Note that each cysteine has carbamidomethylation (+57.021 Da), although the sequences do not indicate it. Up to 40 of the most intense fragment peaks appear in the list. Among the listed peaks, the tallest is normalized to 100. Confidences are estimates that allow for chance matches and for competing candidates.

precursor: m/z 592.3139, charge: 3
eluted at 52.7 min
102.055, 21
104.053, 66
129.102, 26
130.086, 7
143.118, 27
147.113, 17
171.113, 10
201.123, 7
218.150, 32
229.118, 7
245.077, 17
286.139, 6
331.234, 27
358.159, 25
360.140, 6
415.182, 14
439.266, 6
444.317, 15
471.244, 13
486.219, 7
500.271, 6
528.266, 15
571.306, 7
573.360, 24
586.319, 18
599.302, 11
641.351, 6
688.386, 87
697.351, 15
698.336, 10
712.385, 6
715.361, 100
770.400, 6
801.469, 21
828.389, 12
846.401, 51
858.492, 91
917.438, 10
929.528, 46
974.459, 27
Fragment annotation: 102.055 E immonium, 104.053 M immonium, 129.102 y1-H2O, 130.086 y1-NH3, 143.118 GL-CO internal, 147.113 y1, 171.113 GL internal, 201.123 y2-NH3, 218.150 y2, 229.118 LD internal, 245.077 DE internal, 286.139 GLD internal, 331.234 y3, 358.159 LDE internal, 360.140 TEE internal, 415.182 GLDE internal, 439.266 b4-H2O, 444.317 y4, 471.244 LDEI internal, 573.360 y5, 586.319 b5, 688.386 y6, 697.351 b6-H2O, 698.336 b6-NH3, 715.361 b6, 801.469 y7, 828.389 b7-H2O, 846.401 b7, 858.492 y8, 917.438 b8, 929.528 y9, 974.459 b9
Interpretation: KNLTEEMAGLDEIIAK
Reliability: 0.99
Modified residues: none
Mass error: +0.9 ppm
Intensity explained: 93%
Bonds covered: 11 of 15
Residues the ladder does not order: K1-E5

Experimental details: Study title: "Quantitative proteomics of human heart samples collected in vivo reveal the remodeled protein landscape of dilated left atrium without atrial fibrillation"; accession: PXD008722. Species sampled: Homo sapiens. Sample conditions: material: right atrium biopsy; clinical group: mitral valve regurgitation; fraction: 11. The protein sample was treated with trypsin for digestion. The instrument was Q Exactive, and the fragmentation method was HCD.